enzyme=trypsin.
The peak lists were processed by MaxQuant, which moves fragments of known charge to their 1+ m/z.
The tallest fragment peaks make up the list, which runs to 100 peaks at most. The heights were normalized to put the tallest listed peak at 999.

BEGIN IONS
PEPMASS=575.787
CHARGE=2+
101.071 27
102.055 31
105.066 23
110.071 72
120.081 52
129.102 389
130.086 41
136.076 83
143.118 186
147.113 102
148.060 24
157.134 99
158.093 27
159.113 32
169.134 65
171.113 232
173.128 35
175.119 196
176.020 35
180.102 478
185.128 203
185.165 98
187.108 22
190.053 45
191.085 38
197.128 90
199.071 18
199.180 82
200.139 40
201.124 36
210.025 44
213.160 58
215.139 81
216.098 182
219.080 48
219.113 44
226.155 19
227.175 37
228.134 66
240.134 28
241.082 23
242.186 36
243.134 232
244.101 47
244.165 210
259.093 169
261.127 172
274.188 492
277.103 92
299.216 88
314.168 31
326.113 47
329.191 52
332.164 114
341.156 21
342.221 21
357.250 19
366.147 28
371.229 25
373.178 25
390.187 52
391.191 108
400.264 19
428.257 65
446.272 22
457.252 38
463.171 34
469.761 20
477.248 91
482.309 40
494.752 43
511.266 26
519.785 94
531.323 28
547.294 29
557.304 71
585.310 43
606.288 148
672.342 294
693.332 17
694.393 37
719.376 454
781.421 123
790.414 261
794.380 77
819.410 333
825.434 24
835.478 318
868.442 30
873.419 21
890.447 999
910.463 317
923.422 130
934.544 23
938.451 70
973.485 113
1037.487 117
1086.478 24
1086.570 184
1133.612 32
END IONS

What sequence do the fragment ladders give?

The precursor ion at m/z 575.787 carries charge 2+, so its neutral mass is 1149.559 Da.

y ions read from the C-terminal end; the starting point is water plus a proton (19.018):
y1 175.119: +156.101 = R
y3 329.191: +154.072 = a gap that could be G + P
y4 457.252: +128.061 = Q
y5 585.310: +128.058 = Q
y6 672.342: +87.032 = S
y7 819.410: +147.068 = F
y8 890.447: +71.037 = A
y9 1037.487: +147.040 = M(+15.99)
End of the y ladder to MH+: 113.08 = L/I

b series from the N-terminal end, starting value H+ (1.007):
b2 261.127: +260.120 = a gap that could be L/I + M(+15.99), or P + Y
b3 332.164: +71.037 = A

Reading, N- to C-terminus: LM(+15.99)AFSQQ{154.072}R (unresolved stretches are given as masses). L is written for L/I.

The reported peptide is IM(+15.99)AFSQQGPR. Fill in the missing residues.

The gap of 154.072 is GP, calculated 154.074.
The peptide's calculated mass is 1149.560 Da.

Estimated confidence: 99%
Annotation:
m/z 101.071: imm Q
m/z 120.081: imm F
m/z 158.093: y1-NH3+
m/z 175.119: y1+
m/z 197.128: b2-CH4SO+
m/z 261.127: b2+
m/z 329.191: y3+
m/z 332.164: b3+
m/z 366.147: M(+15.99)AF internal
m/z 457.252: y4+
m/z 585.310: y5+
m/z 672.342: y6+
m/z 819.410: y7+
m/z 873.419: y8-NH3+
m/z 890.447: y8+
m/z 973.485: y9-CH4SO+
m/z 1037.487: y9+